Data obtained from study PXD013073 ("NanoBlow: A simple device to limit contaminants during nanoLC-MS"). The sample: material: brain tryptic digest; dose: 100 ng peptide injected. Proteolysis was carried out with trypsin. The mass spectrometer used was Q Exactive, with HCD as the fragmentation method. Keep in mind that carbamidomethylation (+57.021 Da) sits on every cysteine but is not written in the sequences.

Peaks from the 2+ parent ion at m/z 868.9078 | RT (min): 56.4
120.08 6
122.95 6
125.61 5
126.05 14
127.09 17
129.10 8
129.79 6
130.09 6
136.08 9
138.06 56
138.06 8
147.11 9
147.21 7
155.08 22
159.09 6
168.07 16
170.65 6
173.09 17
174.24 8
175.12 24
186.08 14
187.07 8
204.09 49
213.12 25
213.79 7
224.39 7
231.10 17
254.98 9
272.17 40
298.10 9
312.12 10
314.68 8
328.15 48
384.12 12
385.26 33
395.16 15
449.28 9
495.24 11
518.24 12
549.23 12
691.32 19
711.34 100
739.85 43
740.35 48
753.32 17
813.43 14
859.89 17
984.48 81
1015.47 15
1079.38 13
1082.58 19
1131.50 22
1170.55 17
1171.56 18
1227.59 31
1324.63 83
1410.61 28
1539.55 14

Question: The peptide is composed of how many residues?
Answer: 16 residues in total.

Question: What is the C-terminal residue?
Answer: Arginine, written R.

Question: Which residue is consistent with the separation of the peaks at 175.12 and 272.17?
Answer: Spacing 97.05 -> proline (P), residue mass 97.05.

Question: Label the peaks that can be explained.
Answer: y1 +R at 175.12, y2 +P at 272.17, y3 +L at 385.26, y9 at 984.48, y10 +W at 1170.55, y11 +G at 1227.59, y12 +P at 1324.63, y13++ +P at 711.34, y14++ +G at 739.85, b7 at 753.32, b3-H2O at 298.10, b4-H2O at 395.16, b6-H2O at 549.23, a2 at 231.10, precursor-H2O++ at 859.89, int(GP-CO) at 127.09, int(GP) at 155.08, int(EG) at 187.07, Imm-W at 159.09, y14++ isotope at 740.35, y10 isotope at 1171.56

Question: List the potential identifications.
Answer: EEGPPGWDGPSQDLPR (confidence 99%)

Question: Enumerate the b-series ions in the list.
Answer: b7.